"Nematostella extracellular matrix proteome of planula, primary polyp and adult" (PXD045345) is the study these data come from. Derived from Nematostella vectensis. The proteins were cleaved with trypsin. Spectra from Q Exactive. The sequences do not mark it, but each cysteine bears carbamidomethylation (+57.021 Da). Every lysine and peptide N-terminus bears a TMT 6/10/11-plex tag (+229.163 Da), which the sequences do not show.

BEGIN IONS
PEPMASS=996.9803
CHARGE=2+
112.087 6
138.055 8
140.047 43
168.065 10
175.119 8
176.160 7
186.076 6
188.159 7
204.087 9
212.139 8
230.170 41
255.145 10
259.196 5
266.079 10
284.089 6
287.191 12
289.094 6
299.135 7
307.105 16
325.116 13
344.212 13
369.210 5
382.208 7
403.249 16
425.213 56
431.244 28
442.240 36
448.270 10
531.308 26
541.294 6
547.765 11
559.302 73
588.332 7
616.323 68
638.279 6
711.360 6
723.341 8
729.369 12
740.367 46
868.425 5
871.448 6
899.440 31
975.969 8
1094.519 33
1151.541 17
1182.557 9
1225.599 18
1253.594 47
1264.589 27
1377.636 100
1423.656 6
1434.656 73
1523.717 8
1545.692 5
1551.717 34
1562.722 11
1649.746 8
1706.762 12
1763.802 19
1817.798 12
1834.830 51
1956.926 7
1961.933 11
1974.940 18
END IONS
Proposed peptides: {"GGSQGP[Oxidation]P[Oxidation]GP[Oxidation]P[Oxidation]GAP[Oxidation]GQP[Oxidation]GPR": "leaning, 75%", "anything else": "doubtful, 25%"}
Interpreted peaks: 175.119 (y1+), 442.240 (y4+), 740.367 (y7+), 868.425 (y9+), 1094.519 (y11+), 547.765 (y11++), 1151.541 (y12+), 1264.589 (y13+), 1377.636 (y14+), 1434.656 (y15+), 1562.722 (y16+), 1649.746 (y17+), 1706.762 (y18+), 287.191 (b1+), 344.212 (b2+), 431.244 (b3+), 559.302 (b4+), 616.323 (b5+), 729.369 (b6+), 899.440 (b8+), 1182.557 (b11+), 1253.594 (b12+), 1423.656 (b14+), 1551.717 (b15+), 255.145 (y2-NH3+), 425.213 (y4-NH3+), 723.341 (y7-NH3+), 1545.692 (y16-NH3+), 541.294 (b4-H2O+), 711.360 (b6-H2O+), 259.196 (a1+), 403.249 (a3+), 531.308 (a4+), 588.332 (a5+), 871.448 (a8+), 1225.599 (a12+), 1523.717 (a15+), 299.135 (int QGP[Oxidation]), 112.087 (immonium R-NH3), 230.170 (cleaved tag)